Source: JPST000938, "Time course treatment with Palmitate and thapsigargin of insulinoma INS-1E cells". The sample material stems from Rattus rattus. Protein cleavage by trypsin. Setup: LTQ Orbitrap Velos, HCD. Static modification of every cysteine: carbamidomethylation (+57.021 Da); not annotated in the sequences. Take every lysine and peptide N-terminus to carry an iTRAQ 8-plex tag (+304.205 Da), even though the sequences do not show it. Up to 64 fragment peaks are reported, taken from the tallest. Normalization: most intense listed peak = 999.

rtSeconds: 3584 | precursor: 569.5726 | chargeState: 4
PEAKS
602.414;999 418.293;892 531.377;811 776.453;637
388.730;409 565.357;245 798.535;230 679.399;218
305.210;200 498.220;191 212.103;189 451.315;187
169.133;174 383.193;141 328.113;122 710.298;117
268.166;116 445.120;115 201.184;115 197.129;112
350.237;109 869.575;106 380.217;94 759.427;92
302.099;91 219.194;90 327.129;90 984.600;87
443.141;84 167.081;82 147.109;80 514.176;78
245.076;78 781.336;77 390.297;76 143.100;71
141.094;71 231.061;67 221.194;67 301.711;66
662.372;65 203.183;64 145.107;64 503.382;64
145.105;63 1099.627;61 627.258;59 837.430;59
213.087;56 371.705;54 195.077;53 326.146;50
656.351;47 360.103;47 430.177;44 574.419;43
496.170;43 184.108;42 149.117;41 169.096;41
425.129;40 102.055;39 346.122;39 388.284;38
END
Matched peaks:
immonium E	102.06
int. AP	169.10
int. PV-CO	169.13
int. PN-CO	184.11
int. PV	197.13
int. PN	212.10
int. DD	231.06
int. DE	245.08
int. APV	268.17
int. ADD	302.10
whole tag	305.21
int. PNN	326.15
int. DET-H2O	328.11
int. DET	346.12
int. DDE	360.10
y4-NH3^2	380.22
int. PVAD	383.19
y4^2	388.73
a1	390.30
b1	418.29
y1	451.32
int. PVADD	498.22
a2	503.38
b2	531.38
y2	565.36
a3	574.42
b3	602.41
int. PVADDE	627.26
y3-NH3	662.37
y3	679.40
y4-NH3	759.43
y4	776.45
b5	798.54
y13^2	837.43
b6	869.58
b7	984.60
b8	1099.63
Proposed peptides: {"LIAPVADDETAVPNNK": "99%"}
PTMs: only the fixed ones
Precursor error: -3.0 ppm
Backbone bonds with an ion: 11 of 15
Protein match: L-lactate dehydrogenase B chain (Ldhb, P42123)
Protein positions: 8-23
Neutral mass: 2274.261 Da